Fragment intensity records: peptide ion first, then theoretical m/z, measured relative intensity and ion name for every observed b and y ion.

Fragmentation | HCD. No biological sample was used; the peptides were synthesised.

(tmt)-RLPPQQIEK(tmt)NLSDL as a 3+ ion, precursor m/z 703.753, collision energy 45
MZ=132.102|INT=170 (y1)
MZ=193.639|INT=420 (b1 2+)
MZ=247.129|INT=70 (y2)
MZ=250.181|INT=40 (b2 2+)
MZ=298.708|INT=310 (b3 2+)
MZ=347.234|INT=350 (b4 2+)
MZ=386.271|INT=999 (b1)
MZ=411.263|INT=500 (b5 2+)
MZ=475.293|INT=609 (b6 2+)
MZ=499.355|INT=230 (b2)
MZ=531.835|INT=80 (b7 2+)
MZ=596.356|INT=210 (b8 2+)
MZ=693.461|INT=70 (b4)
MZ=774.985|INT=30 (b9 2+)
MZ=821.519|INT=260 (b5)
MZ=832.006|INT=50 (b10 2+)
MZ=918.546|INT=100 (y6)
MZ=949.578|INT=120 (b6)
MZ=1047.588|INT=60 (y7)
MZ=1062.662|INT=30 (b7)
MZ=1160.672|INT=40 (y8)
MZ=1191.705|INT=90 (b8)

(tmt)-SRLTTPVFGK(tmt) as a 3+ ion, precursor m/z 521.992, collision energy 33
MZ=237.155|INT=150 (b2 2+)
MZ=290.686|INT=180 (y3 2+)
MZ=293.697|INT=30 (b3 2+)
MZ=344.221|INT=100 (b4 2+)
MZ=376.276|INT=150 (y1)
MZ=388.747|INT=310 (y5 2+)
MZ=394.745|INT=380 (b5 2+)
MZ=433.297|INT=869 (y2)
MZ=439.271|INT=30 (y6 2+)
MZ=443.271|INT=160 (b6 2+)
MZ=473.303|INT=10 (b2)
MZ=492.806|INT=739 (b7 2+)
MZ=566.340|INT=210 (b8 2+)
MZ=580.366|INT=999 (y3)
MZ=594.851|INT=40 (b9 2+)
MZ=679.434|INT=120 (y4)
MZ=776.487|INT=230 (y5)
MZ=788.483|INT=50 (b5)
MZ=877.534|INT=30 (y6)
MZ=978.582|INT=10 (y7)
MZ=984.604|INT=60 (b7)
MZ=1131.672|INT=10 (b8)

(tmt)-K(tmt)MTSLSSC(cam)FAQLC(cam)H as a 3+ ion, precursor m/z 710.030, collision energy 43
MZ=156.077|INT=999 (y1)
MZ=294.218|INT=60 (b1 2+)
MZ=316.107|INT=190 (y2)
MZ=359.738|INT=40 (b2 2+)
MZ=410.262|INT=80 (b3 2+)
MZ=429.191|INT=20 (y3)
MZ=453.778|INT=220 (b4 2+)
MZ=510.320|INT=200 (b5 2+)
MZ=553.836|INT=240 (b6 2+)
MZ=587.428|INT=90 (b1)
MZ=597.352|INT=180 (b7 2+)
MZ=677.367|INT=210 (b8 2+)
MZ=718.469|INT=30 (b2)
MZ=750.901|INT=40 (b9 2+)
MZ=786.420|INT=20 (b10 2+)
MZ=819.516|INT=20 (b3)
MZ=906.548|INT=40 (b4)
MZ=1019.632|INT=30 (b5)
MZ=1106.664|INT=30 (b6)
MZ=1193.696|INT=30 (b7)

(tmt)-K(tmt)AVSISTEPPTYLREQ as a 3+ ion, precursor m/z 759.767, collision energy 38
MZ=147.076|INT=50 (y1)
MZ=294.218|INT=110 (b1 2+)
MZ=329.736|INT=310 (b2 2+)
MZ=379.270|INT=500 (b3 2+)
MZ=422.786|INT=999 (b4 2+)
MZ=432.220|INT=70 (y3)
MZ=453.738|INT=170 (y7 2+)
MZ=479.328|INT=430 (b5 2+)
MZ=502.264|INT=450 (y8 2+)
MZ=522.845|INT=649 (b6 2+)
MZ=545.304|INT=90 (y4)
MZ=573.368|INT=290 (b7 2+)
MZ=587.428|INT=140 (b1)
MZ=637.890|INT=529 (b8 2+)
MZ=658.465|INT=100 (b2)
MZ=686.416|INT=90 (b9 2+)
MZ=708.367|INT=120 (y5)
MZ=757.534|INT=110 (b3)
MZ=785.466|INT=10 (b11 2+)
MZ=809.415|INT=140 (y6)
MZ=810.417|INT=60 (y14 2+)
MZ=844.566|INT=130 (b4)
MZ=906.468|INT=420 (y7)
MZ=957.650|INT=60 (b5)
MZ=1003.521|INT=809 (y8)
MZ=1044.682|INT=50 (b6)
MZ=1132.563|INT=40 (y9)
MZ=1145.729|INT=40 (b7)
MZ=1233.611|INT=50 (y10)
MZ=1274.772|INT=90 (b8)
MZ=1320.643|INT=90 (y11)
MZ=1433.727|INT=20 (y12)
MZ=1520.759|INT=30 (y13)

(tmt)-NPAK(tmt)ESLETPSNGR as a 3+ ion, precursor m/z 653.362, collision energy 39
MZ=175.119|INT=400 (y1)
MZ=232.140|INT=160 (y2)
MZ=265.638|INT=30 (y5 2+)
MZ=344.213|INT=999 (b1)
MZ=346.183|INT=40 (y3)
MZ=435.284|INT=140 (b4 2+)
MZ=441.266|INT=40 (b2)
MZ=499.805|INT=260 (b5 2+)
MZ=512.303|INT=80 (b3)
MZ=530.268|INT=360 (y5)
MZ=543.321|INT=310 (b6 2+)
MZ=599.863|INT=140 (b7 2+)
MZ=631.316|INT=350 (y6)
MZ=664.385|INT=380 (b8 2+)
MZ=714.909|INT=220 (b9 2+)
MZ=723.891|INT=50 (y11 2+)
MZ=759.410|INT=30 (y12 2+)
MZ=760.358|INT=120 (y7)
MZ=806.951|INT=30 (b11 2+)
MZ=807.936|INT=460 (y13 2+)
MZ=873.442|INT=70 (y8)
MZ=892.483|INT=120 (b13 2+)
MZ=960.474|INT=140 (y9)
MZ=1089.517|INT=50 (y10)

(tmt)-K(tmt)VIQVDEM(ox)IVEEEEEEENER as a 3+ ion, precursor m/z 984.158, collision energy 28
MZ=175.119|INT=150 (y1)
MZ=304.162|INT=80 (y2)
MZ=343.752|INT=80 (b2 2+)
MZ=400.294|INT=210 (b3 2+)
MZ=418.204|INT=160 (y3)
MZ=464.323|INT=250 (b4 2+)
MZ=513.857|INT=230 (b5 2+)
MZ=547.247|INT=120 (y4)
MZ=571.371|INT=669 (b6 2+)
MZ=635.892|INT=450 (b7 2+)
MZ=676.290|INT=200 (y5)
MZ=686.497|INT=50 (b2)
MZ=709.410|INT=999 (b8 2+)
MZ=765.952|INT=919 (b9 2+)
MZ=799.581|INT=70 (b3)
MZ=805.332|INT=200 (y6)
MZ=815.486|INT=629 (b10 2+)
MZ=880.007|INT=320 (b11 2+)
MZ=927.639|INT=70 (b4)
MZ=934.375|INT=190 (y7)
MZ=944.529|INT=180 (b12 2+)
MZ=1009.050|INT=110 (b13 2+)
MZ=1026.708|INT=90 (b5)
MZ=1063.417|INT=220 (y8)
MZ=1073.571|INT=110 (b14 2+)
MZ=1138.093|INT=60 (b15 2+)
MZ=1141.734|INT=80 (b6)
MZ=1192.460|INT=290 (y9)
MZ=1270.777|INT=60 (b7)
MZ=1321.503|INT=480 (y10)
MZ=1420.571|INT=310 (y11)
MZ=1533.655|INT=90 (y12)

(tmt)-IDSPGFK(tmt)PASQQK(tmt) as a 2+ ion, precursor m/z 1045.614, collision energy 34
MZ=343.254|INT=220 (b1)
MZ=376.276|INT=260 (y1)
MZ=458.281|INT=999 (b2)
MZ=504.334|INT=150 (y2)
MZ=545.313|INT=330 (b3)
MZ=602.361|INT=70 (b7 2+)
MZ=622.890|INT=60 (y7 2+)
MZ=632.393|INT=90 (y3)
MZ=642.366|INT=20 (b4)
MZ=686.405|INT=30 (b9 2+)
MZ=696.424|INT=40 (y8 2+)
MZ=699.387|INT=60 (b5)
MZ=719.425|INT=130 (y4)
MZ=724.935|INT=40 (y9 2+)
MZ=729.922|INT=20 (b10 2+)
MZ=773.461|INT=450 (y10 2+)
MZ=790.462|INT=40 (y5)
MZ=793.951|INT=40 (b11 2+)
MZ=816.977|INT=929 (y11 2+)
MZ=846.456|INT=110 (b6)
MZ=857.980|INT=80 (b12 2+)
MZ=874.491|INT=160 (y12 2+)
MZ=887.515|INT=799 (y6)
MZ=1203.714|INT=240 (b7)
MZ=1244.773|INT=80 (y7)
MZ=1371.804|INT=40 (b9)
MZ=1391.841|INT=30 (y8)
MZ=1448.863|INT=40 (y9)
MZ=1458.836|INT=20 (b10)
MZ=1545.915|INT=80 (y10)
MZ=1586.894|INT=10 (b11)
MZ=1632.947|INT=90 (y11)
MZ=1747.974|INT=20 (y12)

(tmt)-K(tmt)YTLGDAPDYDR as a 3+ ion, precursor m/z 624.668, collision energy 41
MZ=175.119|INT=839 (y1)
MZ=290.146|INT=50 (y2)
MZ=294.218|INT=120 (b1 2+)
MZ=333.148|INT=20 (y5 2+)
MZ=375.749|INT=100 (b2 2+)
MZ=426.273|INT=250 (b3 2+)
MZ=453.209|INT=609 (y3)
MZ=482.815|INT=70 (b4 2+)
MZ=511.326|INT=80 (b5 2+)
MZ=568.236|INT=70 (y4)
MZ=568.839|INT=999 (b6 2+)
MZ=587.428|INT=70 (b1)
MZ=604.358|INT=160 (b7 2+)
MZ=652.884|INT=10 (b8 2+)
MZ=665.289|INT=120 (y5)
MZ=710.398|INT=220 (b9 2+)
MZ=736.326|INT=639 (y6)
MZ=750.491|INT=20 (b2)
MZ=849.443|INT=40 (b11 2+)
MZ=851.353|INT=20 (y7)
MZ=851.539|INT=30 (b3)
MZ=908.374|INT=110 (y8)
MZ=964.623|INT=10 (b4)
MZ=1021.458|INT=60 (y9)
MZ=1122.506|INT=50 (y10)
MZ=1136.672|INT=80 (b6)
MZ=1207.709|INT=20 (b7)
MZ=1285.570|INT=60 (y11)

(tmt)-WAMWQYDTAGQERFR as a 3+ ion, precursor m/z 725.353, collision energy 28
MZ=175.119|INT=120 (y1)
MZ=239.648|INT=210 (y3 2+)
MZ=304.169|INT=10 (y4 2+)
MZ=322.187|INT=40 (y2)
MZ=396.709|INT=30 (y6 2+)
MZ=416.250|INT=70 (b1)
MZ=432.228|INT=30 (y7 2+)
MZ=478.288|INT=10 (y3)
MZ=482.752|INT=999 (y8 2+)
MZ=487.287|INT=60 (b2)
MZ=540.265|INT=20 (y9 2+)
MZ=618.327|INT=190 (b3)
MZ=621.797|INT=30 (y10 2+)
MZ=685.826|INT=20 (y11 2+)
MZ=778.866|INT=30 (y12 2+)
MZ=792.411|INT=30 (y6)
MZ=804.406|INT=80 (b4)
MZ=879.904|INT=80 (y14 2+)
MZ=926.936|INT=30 (b13 2+)
MZ=932.465|INT=70 (b5)
MZ=964.496|INT=20 (y8)
MZ=1000.470|INT=40 (b14 2+)
MZ=1079.523|INT=10 (y9)
MZ=1210.555|INT=110 (b7)

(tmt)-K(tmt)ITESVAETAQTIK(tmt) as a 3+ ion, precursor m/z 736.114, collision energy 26
MZ=294.218|INT=13 (b1 2+)
MZ=359.737|INT=64 (y4 2+)
MZ=376.276|INT=628 (y1)
MZ=401.284|INT=38 (b3 2+)
MZ=445.779|INT=13 (y6 2+)
MZ=465.805|INT=154 (b4 2+)
MZ=489.360|INT=500 (y2)
MZ=509.321|INT=218 (b5 2+)
MZ=510.300|INT=26 (y7 2+)
MZ=558.855|INT=512 (b6 2+)
MZ=590.407|INT=692 (y3)
MZ=594.374|INT=577 (b7 2+)
MZ=658.895|INT=973 (b8 2+)
MZ=703.390|INT=38 (y11 2+)
MZ=709.419|INT=999 (b9 2+)
MZ=718.466|INT=704 (y4)
MZ=744.937|INT=781 (b10 2+)
MZ=789.503|INT=371 (y5)
MZ=808.967|INT=768 (b11 2+)
MZ=859.490|INT=551 (b12 2+)
MZ=890.551|INT=320 (y6)
MZ=916.032|INT=179 (b13 2+)
MZ=930.602|INT=38 (b4)
MZ=1019.593|INT=192 (y7)
MZ=1090.631|INT=205 (y8)
MZ=1116.703|INT=77 (b6)
MZ=1187.740|INT=77 (b7)
MZ=1276.731|INT=38 (y10)
MZ=1316.783|INT=115 (b8)
MZ=1417.830|INT=38 (b9)
MZ=1488.867|INT=64 (b10)